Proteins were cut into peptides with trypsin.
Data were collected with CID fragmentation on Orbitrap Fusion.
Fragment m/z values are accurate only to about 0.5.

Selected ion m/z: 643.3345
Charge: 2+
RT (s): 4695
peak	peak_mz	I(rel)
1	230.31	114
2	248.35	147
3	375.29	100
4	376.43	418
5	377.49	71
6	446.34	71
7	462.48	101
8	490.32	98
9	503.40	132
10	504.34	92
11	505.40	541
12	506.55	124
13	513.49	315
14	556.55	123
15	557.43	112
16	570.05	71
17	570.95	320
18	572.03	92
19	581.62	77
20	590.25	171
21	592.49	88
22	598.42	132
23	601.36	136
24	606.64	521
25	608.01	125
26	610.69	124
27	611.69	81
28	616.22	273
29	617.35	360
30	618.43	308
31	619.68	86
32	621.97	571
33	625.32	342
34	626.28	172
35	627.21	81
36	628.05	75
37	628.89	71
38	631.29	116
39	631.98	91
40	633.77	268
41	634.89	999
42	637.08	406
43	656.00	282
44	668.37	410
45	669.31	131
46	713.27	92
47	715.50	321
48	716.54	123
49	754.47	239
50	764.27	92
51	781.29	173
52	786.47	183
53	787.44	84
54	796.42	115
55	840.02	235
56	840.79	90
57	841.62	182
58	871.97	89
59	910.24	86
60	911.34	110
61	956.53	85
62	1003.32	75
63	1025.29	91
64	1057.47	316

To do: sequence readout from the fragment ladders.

Precursor: m/z 643.3345; charge: 2+; neutral mass: 1284.654 Da.

The y ladder begins at 19.018 (water plus a proton) and is read from the C-terminus:
y1 376.43: +357.41 = K(+229.16)
y2 505.40: +128.97 = E
y3 668.37: +162.97 = Y
y4 796.42: +128.05 = Q
y5 911.34: +114.92 = D
Taking the last y ion from MH+ leaves 374.32 = a gap, not read here

b ladder, read from the N-terminal end, beginning with a proton (1.007):
b ion 375.29: +374.28 = a gap, not read here
b ion 490.32: +115.03 = D
b ion 781.29: +290.97 = a gap that may be C(+57.02) + M, or Q + Y (this step gives no order)
(MH+ - H2O) less the final b ion: 486.36 = a gap that may be E + K(+229.16) (this step gives no order)

Combined: [374.28]DQYEK(+229.16). These steps give only the mass of each gap.

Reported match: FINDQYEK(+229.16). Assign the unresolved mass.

The gap of 374.28 is FIN, calculated 374.195.
The whole peptide comes to 1284.655 Da, against 1284.654 measured.

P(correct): 0.99
Fragment ions:
b3+ 375.29
y1+ 376.43
y1+ isotope 377.49
b4+ 490.32
y2+ 505.40
y2+ isotope 506.55
y6++ 513.49
y7++ 570.05
b5-NH3+ 601.36
y3+ 668.37
y3+ isotope 669.31
b6+ 781.29
y4+ 796.42
y5+ 911.34